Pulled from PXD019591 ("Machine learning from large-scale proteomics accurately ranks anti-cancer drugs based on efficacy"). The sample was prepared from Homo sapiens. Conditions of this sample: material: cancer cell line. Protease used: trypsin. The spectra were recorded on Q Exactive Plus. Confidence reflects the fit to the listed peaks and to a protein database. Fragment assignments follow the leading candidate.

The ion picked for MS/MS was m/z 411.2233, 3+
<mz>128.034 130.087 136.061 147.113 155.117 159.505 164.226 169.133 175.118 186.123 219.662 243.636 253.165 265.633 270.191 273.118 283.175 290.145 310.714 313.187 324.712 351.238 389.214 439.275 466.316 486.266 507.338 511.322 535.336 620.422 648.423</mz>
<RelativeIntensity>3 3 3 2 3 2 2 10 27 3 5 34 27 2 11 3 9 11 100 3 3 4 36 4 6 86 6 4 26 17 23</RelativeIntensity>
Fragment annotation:
- 175.12: y1 +R
- 290.15: y2 +D
- 389.21: y3 +V
- 486.27: y4 +P
- 243.64: y4 2+
- 270.19: b2 +IR
- 466.32: b4 +PV
- 273.12: y2-NH3
- 253.17: b2-NH3
- 535.34: b5-H3PO4
- 648.42: b6-H3PO4
- 324.71: b6-H3PO4 2+
Proposed peptide: IRPVS[+79.9663]LPVDR
Conf.: secure, 99%
Elemental formula: C51H91N16O17P; Calculated mass: 1230.6486 Da; Error: -0.4 ppm; Cleavages seen: 6 of 9; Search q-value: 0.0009; Species: Homo sapiens; Observed mass: 1230.648 Da; Residues the ladder does not order: I1-R2, P3-V4, S5-L6